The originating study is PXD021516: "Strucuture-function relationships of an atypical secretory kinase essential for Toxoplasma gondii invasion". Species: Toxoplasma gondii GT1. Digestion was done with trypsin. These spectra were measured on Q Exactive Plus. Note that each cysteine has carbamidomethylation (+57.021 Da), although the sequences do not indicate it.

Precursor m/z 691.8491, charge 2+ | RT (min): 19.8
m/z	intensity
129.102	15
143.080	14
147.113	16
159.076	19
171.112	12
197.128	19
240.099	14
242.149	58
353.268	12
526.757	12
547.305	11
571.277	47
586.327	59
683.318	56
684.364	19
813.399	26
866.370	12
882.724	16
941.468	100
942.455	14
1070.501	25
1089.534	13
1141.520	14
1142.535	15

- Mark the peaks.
  y1-H2O 129.102, b2 143.080, y1 147.113, internal-AS 159.076, internal-AV 171.112, b3 242.149, y9-H2O(2+) 526.757, y5 547.305, y10(2+) 571.277, y6 684.364, y7 813.399, y8 941.468, y9 1070.501, b11-H2O 1089.534, y10 1141.520

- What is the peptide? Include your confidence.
  * AAVAEQEHASLEK	near certain, 99%

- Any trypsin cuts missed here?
  The peptide contains none.

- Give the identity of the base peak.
  The ion y8 accounts for m/z 941.468: the last 8 residues (QEHASLEK), charge 1+.

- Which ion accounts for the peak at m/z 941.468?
  m/z 941.468: y8, the last 8 residues (QEHASLEK), charge 1+.